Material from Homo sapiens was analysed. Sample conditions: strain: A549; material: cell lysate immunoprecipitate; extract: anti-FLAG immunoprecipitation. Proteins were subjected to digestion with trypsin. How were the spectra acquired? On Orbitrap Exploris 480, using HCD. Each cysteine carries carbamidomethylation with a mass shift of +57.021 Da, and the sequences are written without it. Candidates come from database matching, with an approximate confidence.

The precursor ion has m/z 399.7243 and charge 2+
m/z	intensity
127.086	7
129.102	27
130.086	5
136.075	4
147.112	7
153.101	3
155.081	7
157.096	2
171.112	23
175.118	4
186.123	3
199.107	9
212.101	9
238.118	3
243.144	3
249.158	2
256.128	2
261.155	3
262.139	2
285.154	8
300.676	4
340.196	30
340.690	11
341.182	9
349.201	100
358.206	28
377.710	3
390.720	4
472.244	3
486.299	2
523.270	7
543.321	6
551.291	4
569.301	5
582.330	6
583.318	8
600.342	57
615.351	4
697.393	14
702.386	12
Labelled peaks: 147.112 -> y1, 261.155 -> y2, 358.206 -> y3, 486.299 -> y4, 543.321 -> y5, 600.342 -> y6, 300.676 -> y6^2, 697.393 -> y7, 349.201 -> y7^2, 199.107 -> b2, 256.128 -> b3, 129.102 -> y1-H2O, 130.086 -> y1-NH3, 243.144 -> y2-H2O, 340.196 -> y3-H2O, 341.182 -> y3-NH3, 583.318 -> y6-NH3, 340.690 -> y7-NH3^2, 238.118 -> b3-H2O, 171.112 -> a2, 390.720 -> prec-H2O^2, 127.086 -> internal PG-CO, 155.081 -> internal PG, 186.123 -> internal GK, 212.101 -> internal PN, 551.291 -> internal PGGKPN
Proposed peptide: TPGGKPNK, firm
Cleavages seen: 7 of 7; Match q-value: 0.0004; Protein match: Large ribosomal subunit protein eL33 (RPL35A, P18077); Taxon: Homo sapiens; Stretches of unproven order: none